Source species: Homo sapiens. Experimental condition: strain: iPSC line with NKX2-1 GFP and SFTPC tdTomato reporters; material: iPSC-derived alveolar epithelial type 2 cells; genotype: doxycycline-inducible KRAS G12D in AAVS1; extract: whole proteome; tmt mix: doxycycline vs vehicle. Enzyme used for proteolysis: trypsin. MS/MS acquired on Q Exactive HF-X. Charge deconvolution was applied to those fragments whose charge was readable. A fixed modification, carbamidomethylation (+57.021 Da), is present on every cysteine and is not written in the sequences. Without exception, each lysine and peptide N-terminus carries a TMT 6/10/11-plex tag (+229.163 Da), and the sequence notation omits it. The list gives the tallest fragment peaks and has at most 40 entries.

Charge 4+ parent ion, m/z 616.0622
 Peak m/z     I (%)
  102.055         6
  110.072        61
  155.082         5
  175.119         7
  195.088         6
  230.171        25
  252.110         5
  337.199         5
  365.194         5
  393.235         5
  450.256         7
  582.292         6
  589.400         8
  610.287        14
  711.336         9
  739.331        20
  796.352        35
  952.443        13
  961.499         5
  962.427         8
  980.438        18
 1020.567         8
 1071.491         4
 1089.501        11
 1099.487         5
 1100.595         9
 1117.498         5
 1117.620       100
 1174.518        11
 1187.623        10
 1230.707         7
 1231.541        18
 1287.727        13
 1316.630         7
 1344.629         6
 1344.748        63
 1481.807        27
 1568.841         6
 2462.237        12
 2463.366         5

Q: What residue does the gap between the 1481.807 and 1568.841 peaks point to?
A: The interval measures 87.034 and matches serine (S), residue mass 87.032.

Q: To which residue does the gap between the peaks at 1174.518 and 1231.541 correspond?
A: The interval measures 57.023 and matches glycine (G), residue mass 57.021.

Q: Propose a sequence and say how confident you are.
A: YGCEGPSHGGLPGASSEKGR
Assignment confidence: 99%

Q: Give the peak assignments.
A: imm E 102.055, imm H 110.072, int GP 155.082, y1 175.119, int HG 195.088, tag ion 230.171, int HGG 252.110, int HGGL 365.194, b1 393.235, b2 450.256, a3 582.292, y3 589.400, b3 610.287, a4 711.336, b4 739.331, b5 796.352, a7 952.443, b7-H2O 962.427, b7 980.438, y8 1020.567, a8 1089.501, b8-H2O 1099.487, y9-NH3 1100.595, b8 1117.498, y9 1117.620, b9 1174.518, y10 1230.707, b10 1231.541, y11 1287.727, a11 1316.630, b11 1344.629, y12 1344.748, y13 1481.807, y14 1568.841